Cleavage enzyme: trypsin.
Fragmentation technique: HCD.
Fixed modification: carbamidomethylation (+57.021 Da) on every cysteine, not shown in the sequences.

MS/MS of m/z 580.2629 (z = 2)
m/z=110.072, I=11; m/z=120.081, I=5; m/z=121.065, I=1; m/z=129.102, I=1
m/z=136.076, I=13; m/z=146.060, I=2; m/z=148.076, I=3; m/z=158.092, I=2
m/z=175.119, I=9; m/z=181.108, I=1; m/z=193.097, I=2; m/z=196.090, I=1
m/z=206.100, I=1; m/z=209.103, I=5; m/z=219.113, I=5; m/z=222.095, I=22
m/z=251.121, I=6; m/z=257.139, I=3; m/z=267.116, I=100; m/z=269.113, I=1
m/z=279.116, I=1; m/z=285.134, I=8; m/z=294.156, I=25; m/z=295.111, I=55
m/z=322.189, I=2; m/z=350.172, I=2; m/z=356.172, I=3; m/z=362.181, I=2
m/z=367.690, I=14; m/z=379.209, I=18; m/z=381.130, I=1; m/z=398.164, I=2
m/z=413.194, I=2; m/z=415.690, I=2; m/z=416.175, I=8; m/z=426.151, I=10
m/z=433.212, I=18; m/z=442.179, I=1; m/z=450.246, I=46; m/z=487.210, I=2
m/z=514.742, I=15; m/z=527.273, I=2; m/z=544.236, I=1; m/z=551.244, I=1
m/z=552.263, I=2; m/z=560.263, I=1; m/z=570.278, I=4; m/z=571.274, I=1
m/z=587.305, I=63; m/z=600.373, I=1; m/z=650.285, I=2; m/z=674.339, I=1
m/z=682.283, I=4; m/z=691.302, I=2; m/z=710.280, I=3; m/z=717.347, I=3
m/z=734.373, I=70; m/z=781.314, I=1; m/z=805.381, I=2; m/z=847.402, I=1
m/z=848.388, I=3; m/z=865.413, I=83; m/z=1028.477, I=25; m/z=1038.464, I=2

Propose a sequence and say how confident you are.
MYMFHAGFR
How sure: firm, 99%
Also possible: n/a

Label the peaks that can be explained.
{"175.12": "y1", "322.19": "y2", "379.21": "y3", "450.25": "y4", "587.31": "y5", "294.16": "y5++", "734.37": "y6", "367.69": "y6++", "865.41": "y7", "433.21": "y7++", "1028.48": "y8", "514.74": "y8++", "295.11": "b2", "426.15": "b3", "710.28": "b5", "781.31": "b6", "158.09": "y1-NH3", "362.18": "y3-NH3", "570.28": "y5-NH3", "717.35": "y6-NH3", "848.39": "y7-NH3", "267.12": "a2", "682.28": "a5", "181.11": "int HA-CO", "209.10": "int HA", "251.12": "int MF-CO", "257.14": "int FH-CO", "279.12": "int MF", "285.13": "int FH", "356.17": "int FHA", "413.19": "int FHAG", "416.18": "int MFH", "442.18": "int YMF", "487.21": "int MFHA", "110.07": "immonium H", "120.08": "immonium F", "136.08": "immonium Y"}

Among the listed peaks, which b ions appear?
b2, b3, b5 and b6.

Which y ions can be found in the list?
y1, y2, y3, y4, y5, y6, y7 and y8.

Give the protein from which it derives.
Alpha-N-acetylneuraminate alpha-2,8-sialyltransferase ST8SIA3 (ST8SIA3, O43173), residues 52 to 60.

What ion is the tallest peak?
The ion a2 gives the peak at m/z 267.116; it corresponds to the first 2 residues (MY), charge 1+, minus CO.